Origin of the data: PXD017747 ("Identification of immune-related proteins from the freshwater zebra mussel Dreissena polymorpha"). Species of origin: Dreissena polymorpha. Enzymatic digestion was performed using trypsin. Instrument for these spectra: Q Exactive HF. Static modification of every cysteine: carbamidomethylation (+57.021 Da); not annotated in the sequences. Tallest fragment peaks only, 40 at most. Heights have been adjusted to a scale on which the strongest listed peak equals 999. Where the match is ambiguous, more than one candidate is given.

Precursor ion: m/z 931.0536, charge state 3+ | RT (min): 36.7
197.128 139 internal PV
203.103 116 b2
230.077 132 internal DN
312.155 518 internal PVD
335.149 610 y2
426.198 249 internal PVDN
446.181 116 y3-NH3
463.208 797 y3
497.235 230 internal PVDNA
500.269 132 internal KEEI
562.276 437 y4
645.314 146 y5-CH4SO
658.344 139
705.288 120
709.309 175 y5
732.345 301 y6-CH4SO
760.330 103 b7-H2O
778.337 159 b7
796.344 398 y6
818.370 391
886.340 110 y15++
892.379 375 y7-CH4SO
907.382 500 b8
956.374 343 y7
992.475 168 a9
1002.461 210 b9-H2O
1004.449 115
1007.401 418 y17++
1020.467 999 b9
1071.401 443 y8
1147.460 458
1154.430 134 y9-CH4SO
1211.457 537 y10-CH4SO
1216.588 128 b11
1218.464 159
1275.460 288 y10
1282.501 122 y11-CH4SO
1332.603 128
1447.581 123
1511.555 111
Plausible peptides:
- TTCGTKEEIPVDNAGM(+15.99)DCSM(+15.99)VQCR, 99%
PTMs: oxidation on M16 and oxidation on M20; Formula: C107H179N33O44S5; Calculated mass: 2790.1387 Da; Bonds covered: 13 of 23; Source protein: Alpha-2-macroglobulin (DPMN_107739, A0A9D4K7I7); Organism: Dreissena polymorpha; Measured neutral mass: 2790.139 Da